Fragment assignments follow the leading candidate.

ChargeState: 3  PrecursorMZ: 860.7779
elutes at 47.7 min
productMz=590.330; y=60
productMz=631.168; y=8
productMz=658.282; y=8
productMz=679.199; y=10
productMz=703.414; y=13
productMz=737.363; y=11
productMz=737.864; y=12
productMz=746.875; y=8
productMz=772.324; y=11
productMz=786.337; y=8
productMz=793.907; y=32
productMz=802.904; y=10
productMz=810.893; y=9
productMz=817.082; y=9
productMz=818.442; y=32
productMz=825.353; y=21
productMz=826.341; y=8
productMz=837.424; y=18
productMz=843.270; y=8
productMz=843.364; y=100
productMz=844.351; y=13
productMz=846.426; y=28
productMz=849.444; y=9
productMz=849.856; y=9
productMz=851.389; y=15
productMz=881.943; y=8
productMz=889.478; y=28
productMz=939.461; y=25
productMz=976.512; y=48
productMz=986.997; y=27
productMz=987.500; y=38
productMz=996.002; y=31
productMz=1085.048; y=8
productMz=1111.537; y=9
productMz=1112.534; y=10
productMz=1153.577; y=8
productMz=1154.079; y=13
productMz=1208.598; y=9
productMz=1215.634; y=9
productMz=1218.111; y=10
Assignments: 590.330 is y(5); 703.414 is y(6); 818.442 is y(7); 889.478 is y(8); 976.512 is y(9); 846.426 is b(16)^2+; 881.943 is b(17)^2+; 939.461 is b(18)^2+; 996.002 is b(19)^2+; 1153.577 is b(22)^2+; 737.363 is b(14)-H2O^2+; 737.864 is b(14)-NH3^2+; 793.907 is b(15)-H2O^2+; 837.424 is b(16)-H2O^2+; 986.997 is b(19)-H2O^2+; 1208.598 is b(23)-H2O^2+; 987.500 is b(19)-H2O^2+ isotope; 1154.079 is b(22)^2+ isotope
Interpretation: FNSDASKEEGIVLTISADLPFAQK - fairly confident, 90%
PTMs: none
Chemical formula: C115H182N28O39
Calculated mass: 2579.3119 Da
Explained intensity: 59%
Backbone bonds with an ion: 6 of 23
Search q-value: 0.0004
Organism: Staphylococcus aureus
Precursor neutral mass: 2579.312 Da
Residues the ladder does not order: F1-I15, P20-A22, Q23-K24

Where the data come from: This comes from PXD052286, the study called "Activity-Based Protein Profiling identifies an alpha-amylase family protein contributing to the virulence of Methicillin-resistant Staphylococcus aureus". Sample source (organism): Staphylococcus aureus. The sample: strain: USA300 JE2; material: cells; medium: tryptic soy agar with 100 mM MgCl2; time: 24 h growth; extract: streptavidin enrichment of probe-labelled proteins. The sample was digested using trypsin. Acquisition: CID on LTQ Orbitrap.